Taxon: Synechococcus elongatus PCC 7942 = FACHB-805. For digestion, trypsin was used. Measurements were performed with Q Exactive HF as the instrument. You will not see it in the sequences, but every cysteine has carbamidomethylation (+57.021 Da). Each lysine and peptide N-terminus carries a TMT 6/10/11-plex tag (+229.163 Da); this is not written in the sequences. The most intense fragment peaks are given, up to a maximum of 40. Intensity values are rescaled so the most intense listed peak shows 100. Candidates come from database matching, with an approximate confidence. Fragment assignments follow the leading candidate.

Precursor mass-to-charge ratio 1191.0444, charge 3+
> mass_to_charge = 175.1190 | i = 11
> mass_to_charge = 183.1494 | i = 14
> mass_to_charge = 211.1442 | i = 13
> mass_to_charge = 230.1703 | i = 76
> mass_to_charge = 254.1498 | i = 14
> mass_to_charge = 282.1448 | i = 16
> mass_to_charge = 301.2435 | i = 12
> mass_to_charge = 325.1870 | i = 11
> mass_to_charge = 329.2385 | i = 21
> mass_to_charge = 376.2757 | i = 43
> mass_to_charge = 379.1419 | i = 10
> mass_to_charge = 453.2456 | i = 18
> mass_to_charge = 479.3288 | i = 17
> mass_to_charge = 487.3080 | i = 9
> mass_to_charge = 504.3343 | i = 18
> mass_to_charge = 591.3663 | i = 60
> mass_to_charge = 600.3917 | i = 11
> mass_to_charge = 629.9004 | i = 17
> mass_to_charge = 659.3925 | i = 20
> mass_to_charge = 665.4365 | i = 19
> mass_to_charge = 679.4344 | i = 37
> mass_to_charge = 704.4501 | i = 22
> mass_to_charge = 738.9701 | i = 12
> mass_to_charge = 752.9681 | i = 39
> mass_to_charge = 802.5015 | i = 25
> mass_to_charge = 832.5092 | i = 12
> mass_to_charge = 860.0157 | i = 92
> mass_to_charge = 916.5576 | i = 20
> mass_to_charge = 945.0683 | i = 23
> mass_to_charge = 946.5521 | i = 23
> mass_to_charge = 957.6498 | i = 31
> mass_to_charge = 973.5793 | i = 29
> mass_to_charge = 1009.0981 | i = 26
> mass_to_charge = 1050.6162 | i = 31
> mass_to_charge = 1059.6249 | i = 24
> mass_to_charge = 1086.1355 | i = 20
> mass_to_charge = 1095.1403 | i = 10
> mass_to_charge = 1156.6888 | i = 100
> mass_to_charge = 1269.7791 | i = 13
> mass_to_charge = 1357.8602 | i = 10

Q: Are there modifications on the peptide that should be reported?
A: No modifications to list.

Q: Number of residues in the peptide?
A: Residue count: 28.

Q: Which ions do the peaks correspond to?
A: 376.2757 y1 +K | 504.3343 y2 +Q | 591.3663 y3 +S | 704.4501 y4 +I | 832.5092 y5 +Q | 946.5521 y6 +N | 1156.6888 y8 +PI | 1269.7791 y9 +L | 329.2385 b1 +V | 487.3080 b3 +TG | 600.3917 b4 +L | 957.6498 b5 +K | 479.3288 b5 2+ | 629.9004 b8 2+ +PFG | 1357.8602 b9 +V | 679.4344 b9 2+ | 752.9681 b10 2+ +F | 802.5015 b11 2+ +V | 860.0157 b12 2+ +D | 916.5576 b13 2+ +L | 945.0683 b14 2+ +G | 973.5793 b15 2+ +G | 1009.0981 b16 2+ +A | 1095.1403 b18 2+ +TA | 1050.6162 b17-H2O 2+ | 1086.1355 b18-H2O 2+ | 301.2435 a1 | 183.1494 internal LP-CO | 211.1442 internal LP | 325.1870 internal PIN | 453.2456 internal PINQ | 230.1703 whole tag

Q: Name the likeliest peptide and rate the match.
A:
1. VTGLKPFGVFVDLGGATALLPINQISQK [99%]